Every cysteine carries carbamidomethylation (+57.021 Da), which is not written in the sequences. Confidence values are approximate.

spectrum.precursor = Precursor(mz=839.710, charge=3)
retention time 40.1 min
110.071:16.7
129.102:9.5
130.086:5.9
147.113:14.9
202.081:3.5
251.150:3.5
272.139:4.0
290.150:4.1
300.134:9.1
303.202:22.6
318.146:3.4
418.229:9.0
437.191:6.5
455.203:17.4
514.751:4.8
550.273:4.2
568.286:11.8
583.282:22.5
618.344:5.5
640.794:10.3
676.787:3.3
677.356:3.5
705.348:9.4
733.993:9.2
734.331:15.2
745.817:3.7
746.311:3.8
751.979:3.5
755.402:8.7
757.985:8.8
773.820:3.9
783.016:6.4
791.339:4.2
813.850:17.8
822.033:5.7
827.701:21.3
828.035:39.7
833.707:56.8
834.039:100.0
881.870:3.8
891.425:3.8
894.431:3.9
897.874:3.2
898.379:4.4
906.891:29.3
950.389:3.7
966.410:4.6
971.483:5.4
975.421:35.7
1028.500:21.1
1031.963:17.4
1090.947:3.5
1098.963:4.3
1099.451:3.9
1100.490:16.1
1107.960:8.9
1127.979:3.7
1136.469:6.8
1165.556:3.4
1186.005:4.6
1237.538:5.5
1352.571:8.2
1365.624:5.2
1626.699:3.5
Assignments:
110.071 imm(H)
129.102 y1-H2O
130.086 y1-NH3
147.113 y1
251.150 internal-HL
290.150 a2
300.134 b2-H2O
303.202 y3
318.146 b2
418.229 y4
437.191 b3-H2O
455.203 b3
514.751 y10++
550.273 b4-H2O
568.286 b4
583.282 y11++
618.344 y6
640.794 y12++
676.787 b11++
705.348 b5
733.993 y20+++
734.331 y20+++ 13C
755.402 y7
773.820 b13++
783.016 y21+++
813.850 y16++
833.707 precursor-H2O+++
834.039 precursor-NH3+++
881.870 b15++
891.425 b6
898.379 y17-NH3++
906.891 y17++
950.389 b16++
966.410 y18-H2O++
971.483 y9
975.421 y18++
1028.500 y10
1031.963 y19++
1098.963 b19-H2O++
1099.451 b19-NH3++
1100.490 y20++
1107.960 b19++
1136.469 b20++
1165.556 y11
1186.005 b21++
1237.538 b10
1352.571 b11
1626.699 y16
Likeliest peptide: [Acetyl]-QFHLHWGSSDDHGSEHTVDGVK [very high, 99%]
Modifications: acetylation on the N-terminus
Monoisotopic mass: 2516.1105 Da
Explained intensity: 83%
Bond coverage: 16 of 21
Protein: Carbonic anhydrase 3 (CA3, P07451)
Measured neutral mass: 2516.108 Da
Order not fixed by the main ion series: G7-D10, S14-E15, T17-V18

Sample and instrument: Origin (species): Homo sapiens. The protease used was trypsin. Fragmented by HCD.